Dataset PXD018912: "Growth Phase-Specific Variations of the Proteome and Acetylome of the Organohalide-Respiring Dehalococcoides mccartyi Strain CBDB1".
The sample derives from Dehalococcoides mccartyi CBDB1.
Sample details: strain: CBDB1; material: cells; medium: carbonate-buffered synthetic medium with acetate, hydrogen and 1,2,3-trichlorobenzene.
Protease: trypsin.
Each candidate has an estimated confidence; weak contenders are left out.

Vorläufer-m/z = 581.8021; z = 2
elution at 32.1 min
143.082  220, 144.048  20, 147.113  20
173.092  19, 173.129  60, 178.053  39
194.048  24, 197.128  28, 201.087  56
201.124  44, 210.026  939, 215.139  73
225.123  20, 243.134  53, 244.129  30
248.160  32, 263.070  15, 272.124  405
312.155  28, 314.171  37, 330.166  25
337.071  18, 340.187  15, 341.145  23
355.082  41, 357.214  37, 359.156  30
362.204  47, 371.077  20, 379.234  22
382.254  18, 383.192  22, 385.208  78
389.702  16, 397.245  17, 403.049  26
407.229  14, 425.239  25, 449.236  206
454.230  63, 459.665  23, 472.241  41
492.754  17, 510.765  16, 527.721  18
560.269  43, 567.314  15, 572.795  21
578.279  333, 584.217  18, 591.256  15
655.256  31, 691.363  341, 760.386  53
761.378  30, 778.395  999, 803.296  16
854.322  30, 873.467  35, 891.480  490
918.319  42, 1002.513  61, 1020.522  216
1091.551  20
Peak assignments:
y_1	147.113
y_2	248.160
y_3	362.204
y_4	449.236
y_5	578.279
y_6	691.363
y_7	778.395
y_7++	389.702
y_8	891.480
y_9	1020.522
y_9++	510.765
y_10	1091.551
b_2	143.082
b_3	272.124
b_4	385.208
b_5	472.241
y_5-H2O	560.269
y_7-H2O	760.386
y_8-H2O	873.467
y_9-H2O	1002.513
b_5-H2O	454.230
b_6-H2O	567.314
a_3	244.129
a_4	357.214
prec-H2O++	572.795
int(AE-CO)	173.092
int(LS-CO)	173.129
int(AE)	201.087
int(LS)	201.124
int(EL-CO)	215.139
int(EL-H2O)	225.123
int(EL)	243.134
int(ELS-H2O)	312.155
int(AEL)	314.171
int(ELS)	330.166
ID: AAELSLESNTK, 99%
Mods: none
Formula: C48H83N13O20
Calculated mass: 1161.5877 Da
Precursor error: +1.6 ppm
Explained intensity: 73%
Cleavages seen: 10 of 10
Observed mass: 1161.590 Da
Order taken from the database: none